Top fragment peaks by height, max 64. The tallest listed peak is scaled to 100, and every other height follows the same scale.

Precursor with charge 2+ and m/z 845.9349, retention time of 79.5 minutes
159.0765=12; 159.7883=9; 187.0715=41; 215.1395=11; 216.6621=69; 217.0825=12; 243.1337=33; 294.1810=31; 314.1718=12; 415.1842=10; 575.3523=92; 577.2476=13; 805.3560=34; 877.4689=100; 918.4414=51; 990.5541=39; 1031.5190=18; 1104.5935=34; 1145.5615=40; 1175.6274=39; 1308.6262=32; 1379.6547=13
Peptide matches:
1. GELDTANISNTPALFK - confident
Modified residues: none; Precursor error: -1.3 ppm; Matched intensity: 57%; Backbone bonds with an ion: 8 of 15; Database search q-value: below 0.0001; From protein: Peptide ABC transporter substrate-binding protein (IGS65_006550, A0AAX1K1D8); Measured neutral mass: 1689.855 Da
Assigned peaks:
ion	m/z
a2	159.0765
b2	187.0715
int. DT	217.0825
y2	294.1810
b4	415.1842
y5	575.3523
y8	877.4689
y9	990.5541
y10	1104.5935
y11	1175.6274
b14-H2O	1379.6547
Further peaks fit a co-eluting peptide: IEAAYNLLLDNC[Carbamidomethyl]QR, 2+, precursor 846.92. Ions: b2 243.1337, b3 314.1718, y4 577.2476, y6 805.3560, y7 918.4414, y8 1031.5190, y9 1145.5615, y10 1308.6262

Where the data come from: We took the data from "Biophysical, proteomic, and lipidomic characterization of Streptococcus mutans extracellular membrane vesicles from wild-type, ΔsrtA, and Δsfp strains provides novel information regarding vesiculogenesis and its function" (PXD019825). Organism(s): Streptococcus mutans serotype C. Protease: trypsin. Spectrometer: Q Exactive HF.